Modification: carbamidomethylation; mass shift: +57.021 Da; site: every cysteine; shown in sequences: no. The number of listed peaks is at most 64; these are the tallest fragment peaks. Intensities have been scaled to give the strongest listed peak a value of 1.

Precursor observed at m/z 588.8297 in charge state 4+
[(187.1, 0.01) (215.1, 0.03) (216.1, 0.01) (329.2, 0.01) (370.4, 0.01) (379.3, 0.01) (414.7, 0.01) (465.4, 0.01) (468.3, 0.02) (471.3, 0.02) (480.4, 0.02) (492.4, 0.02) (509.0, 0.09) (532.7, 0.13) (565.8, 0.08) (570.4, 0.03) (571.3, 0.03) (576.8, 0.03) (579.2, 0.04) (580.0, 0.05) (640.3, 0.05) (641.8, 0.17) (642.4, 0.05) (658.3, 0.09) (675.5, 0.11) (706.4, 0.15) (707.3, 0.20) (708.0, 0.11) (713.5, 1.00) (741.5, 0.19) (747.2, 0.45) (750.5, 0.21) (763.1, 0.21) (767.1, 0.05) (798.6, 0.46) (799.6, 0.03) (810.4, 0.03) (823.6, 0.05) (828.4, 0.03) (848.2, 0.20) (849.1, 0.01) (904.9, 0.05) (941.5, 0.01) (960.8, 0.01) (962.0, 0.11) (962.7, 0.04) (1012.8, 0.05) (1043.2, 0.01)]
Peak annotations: 823.6 -> y7, 706.4 -> y12^2, 763.1 -> y13^2 +L, 509.0 -> y13^3, 798.6 -> y14^2 +A, 532.7 -> y14^3, 848.2 -> y15^2 +V, 565.8 -> y15^3, 904.9 -> y16^2 +I, 962.0 -> y17^2 +D, 1012.8 -> y18^2 +T, 675.5 -> y18^3, 713.5 -> y19^3 +N, 747.2 -> y20^3 +T, 215.1 -> b2 +LT, 658.3 -> b6, 828.4 -> b8 +VA, 640.3 -> b6-18, 810.4 -> b8-18, 641.8 -> y11^2 or y17^3
Rank 1: LTNTDIVALEGEHK(+8)ELEALIK(+8), 0.99
Modifications: a heavy SILAC label on K14 and a heavy SILAC label on K21 | Chemical formula: C91[13C]12H174N22[15N]4O35 | Monoisotopic mass: 2351.2919 Da | Explained intensity: 74% | Cleavages seen: 10 of 20 | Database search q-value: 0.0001 | Order not shown by the fragments: E10-K14, E15-K21

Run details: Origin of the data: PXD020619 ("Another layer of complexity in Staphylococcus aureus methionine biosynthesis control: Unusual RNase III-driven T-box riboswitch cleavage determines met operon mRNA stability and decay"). Sample: Staphylococcus aureus subsp. aureus str. Newman. Sample conditions: strain: Newman; material: cells; medium: chemically defined medium without methionine; treatment: methionine addition after methionine deprivation; dose: 10 mM methionine. The peptides result from digestion with trypsin. MS2 resolution: low (0.5 m/z tolerance).